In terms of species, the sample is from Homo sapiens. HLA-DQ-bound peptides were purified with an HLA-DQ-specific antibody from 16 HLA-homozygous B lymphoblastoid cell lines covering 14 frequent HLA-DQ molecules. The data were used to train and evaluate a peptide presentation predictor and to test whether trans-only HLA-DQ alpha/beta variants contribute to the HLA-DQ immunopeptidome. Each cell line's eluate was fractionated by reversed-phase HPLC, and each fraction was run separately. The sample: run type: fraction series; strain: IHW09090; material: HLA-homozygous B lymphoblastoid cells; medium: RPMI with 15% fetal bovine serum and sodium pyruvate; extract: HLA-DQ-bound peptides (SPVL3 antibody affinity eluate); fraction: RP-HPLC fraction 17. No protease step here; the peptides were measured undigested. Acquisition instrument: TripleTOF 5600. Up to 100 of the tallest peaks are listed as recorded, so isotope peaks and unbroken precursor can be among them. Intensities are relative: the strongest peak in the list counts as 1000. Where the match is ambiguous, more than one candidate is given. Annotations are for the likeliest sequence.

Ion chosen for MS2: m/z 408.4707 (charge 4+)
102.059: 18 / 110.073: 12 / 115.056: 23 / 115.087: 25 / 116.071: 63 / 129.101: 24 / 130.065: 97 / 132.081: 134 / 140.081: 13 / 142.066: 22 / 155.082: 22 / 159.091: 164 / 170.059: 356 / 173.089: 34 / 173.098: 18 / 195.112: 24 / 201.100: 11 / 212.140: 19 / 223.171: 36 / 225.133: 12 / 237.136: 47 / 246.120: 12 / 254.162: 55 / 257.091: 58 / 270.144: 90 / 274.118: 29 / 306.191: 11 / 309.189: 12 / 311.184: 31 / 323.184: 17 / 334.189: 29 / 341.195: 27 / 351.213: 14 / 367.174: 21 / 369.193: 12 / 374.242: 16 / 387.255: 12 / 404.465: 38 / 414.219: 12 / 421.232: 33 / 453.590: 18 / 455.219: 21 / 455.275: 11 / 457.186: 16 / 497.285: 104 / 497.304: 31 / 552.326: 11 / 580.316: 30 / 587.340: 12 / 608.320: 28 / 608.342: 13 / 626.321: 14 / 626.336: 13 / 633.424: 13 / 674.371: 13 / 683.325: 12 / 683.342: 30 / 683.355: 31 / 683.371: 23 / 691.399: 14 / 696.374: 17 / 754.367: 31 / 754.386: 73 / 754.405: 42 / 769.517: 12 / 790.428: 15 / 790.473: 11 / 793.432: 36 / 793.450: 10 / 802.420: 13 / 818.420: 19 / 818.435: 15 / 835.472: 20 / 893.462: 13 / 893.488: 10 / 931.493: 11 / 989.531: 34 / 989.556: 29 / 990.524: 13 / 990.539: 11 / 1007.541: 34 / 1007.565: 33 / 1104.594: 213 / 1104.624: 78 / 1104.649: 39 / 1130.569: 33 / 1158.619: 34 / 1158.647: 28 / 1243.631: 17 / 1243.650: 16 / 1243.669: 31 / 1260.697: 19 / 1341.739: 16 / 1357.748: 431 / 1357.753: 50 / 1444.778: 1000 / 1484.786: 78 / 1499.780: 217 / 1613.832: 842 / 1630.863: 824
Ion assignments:
y1 116.071
y2-H2O 155.082
immonium W 159.091
y3 270.144
b2 274.118
internal RPG 311.184
internal SPR-H2O 323.184
internal SPR 341.195
internal PRP 351.213
y5 497.285
y6-H2O 608.320
y6 626.321
y7 683.342
y8 754.386
y9-NH3 893.462
b8-NH3 931.493
y10-H2O 989.531
y10-H2O 13C 990.539
y10 1007.541
y11 1104.594
y12-NH3 1243.669
y12 1260.697
y13 1357.748
y14 1444.778
parent 1630.863
Assignment: WSPRPPRAGEARPGP
Confidence in the match: very strong
Next best: -
Calculated mass: 1629.8488 Da; Mass error: +3.0 ppm; Backbone bonds with an ion: 11 of 14; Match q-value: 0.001; Source protein: Sequestosome-1 (SQSTM1, Q13501); Location: 206-220; Measured neutral mass: 1629.854 Da